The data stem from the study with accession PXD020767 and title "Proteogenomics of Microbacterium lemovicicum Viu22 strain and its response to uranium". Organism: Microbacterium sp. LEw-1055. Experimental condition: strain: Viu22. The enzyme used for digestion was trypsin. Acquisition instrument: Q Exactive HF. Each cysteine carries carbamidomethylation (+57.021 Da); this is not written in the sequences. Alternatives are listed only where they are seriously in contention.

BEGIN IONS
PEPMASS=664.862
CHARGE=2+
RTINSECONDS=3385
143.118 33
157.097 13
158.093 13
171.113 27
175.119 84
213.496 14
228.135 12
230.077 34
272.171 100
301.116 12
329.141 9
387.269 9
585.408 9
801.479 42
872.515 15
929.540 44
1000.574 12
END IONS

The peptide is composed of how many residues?
Length: 14 residues.

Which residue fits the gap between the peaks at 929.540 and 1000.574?
It works out to 71.034, which fits alanine (A) (residue mass 71.037).

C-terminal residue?
Arginine, symbol R.

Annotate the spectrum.
175.12 = y1 | 387.27 = y3 | 585.41 = y5 | 801.48 = y7 | 872.52 = y8 | 929.54 = y9 | 1000.57 = y10 | 157.10 = b2 | 329.14 = b4 | 158.09 = y1-17 | 230.08 = int(GGD) | 301.12 = int(GGDA)

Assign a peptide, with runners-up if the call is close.
VGGDAGASEVVVLR
Confidence: 0.99
Next best: n/a

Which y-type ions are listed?
y1, y3, y5, y7, y8, y9 and y10.

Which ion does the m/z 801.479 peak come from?
You are looking at y7 at m/z 801.479, which corresponds to the last 7 residues (SEVVVLR), charge 1+.